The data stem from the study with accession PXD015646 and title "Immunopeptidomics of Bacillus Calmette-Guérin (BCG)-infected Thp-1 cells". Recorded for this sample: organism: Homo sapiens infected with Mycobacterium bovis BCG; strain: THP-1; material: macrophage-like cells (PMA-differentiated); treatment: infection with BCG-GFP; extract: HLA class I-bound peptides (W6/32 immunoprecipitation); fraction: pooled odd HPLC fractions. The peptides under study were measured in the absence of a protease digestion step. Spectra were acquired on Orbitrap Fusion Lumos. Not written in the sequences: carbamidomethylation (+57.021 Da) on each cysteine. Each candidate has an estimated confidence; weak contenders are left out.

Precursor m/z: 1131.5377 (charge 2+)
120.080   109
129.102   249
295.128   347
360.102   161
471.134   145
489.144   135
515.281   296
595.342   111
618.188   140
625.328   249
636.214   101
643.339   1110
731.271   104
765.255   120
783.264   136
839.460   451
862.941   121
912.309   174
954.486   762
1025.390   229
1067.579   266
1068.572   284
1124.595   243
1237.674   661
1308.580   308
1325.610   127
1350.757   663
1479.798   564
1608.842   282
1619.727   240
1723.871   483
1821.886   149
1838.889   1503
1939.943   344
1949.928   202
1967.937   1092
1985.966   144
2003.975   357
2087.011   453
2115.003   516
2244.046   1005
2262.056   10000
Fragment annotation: 295.128 -> y2 +FE | 783.264 -> y6 | 912.309 -> y7 +E | 1025.390 -> y8 +L | 1308.580 -> y11 +LGL | 1619.727 -> y14 +PVD | 2003.975 -> y17 +KKQ | 515.281 -> b4 | 643.339 -> b5 +Q | 839.460 -> b7 +PV | 954.486 -> b8 +D | 1067.579 -> b9 +L | 1124.595 -> b10 +G | 1237.674 -> b11 +L | 1350.757 -> b12 +L | 1479.798 -> b13 +E | 1608.842 -> b14 +E | 1723.871 -> b15 +D | 1838.889 -> b16 +D | 1967.937 -> b17 +E | 2115.003 -> b18 +F | 636.214 -> y5-H2O | 765.255 -> y6-H2O | 1985.966 -> y17-H2O | 625.328 -> b5-H2O | 1949.928 -> b17-H2O | 1939.943 -> a17 | 2087.011 -> a18 | 2262.056 -> prec | 360.102 -> EDD internal | 489.144 -> EEDD internal | 595.342 -> PVDLGL internal | 120.080 -> imm(F)
Likeliest peptide: [Acetyl]-SEKKQPVDLGLLEEDDEFE
Match probability: 99%
PTMs: acetylation on the N-terminus
Chemical formula: C98H152N22O39
Calculated mass: 2261.0587 Da
Explained intensity: 91%
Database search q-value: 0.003
Source protein: 26S proteasome complex subunit SEM1 (SEM1, P60896)
Location: 2-20
Precursor neutral mass: 2261.061 Da
Order taken from the database: S1-E2, P6-V7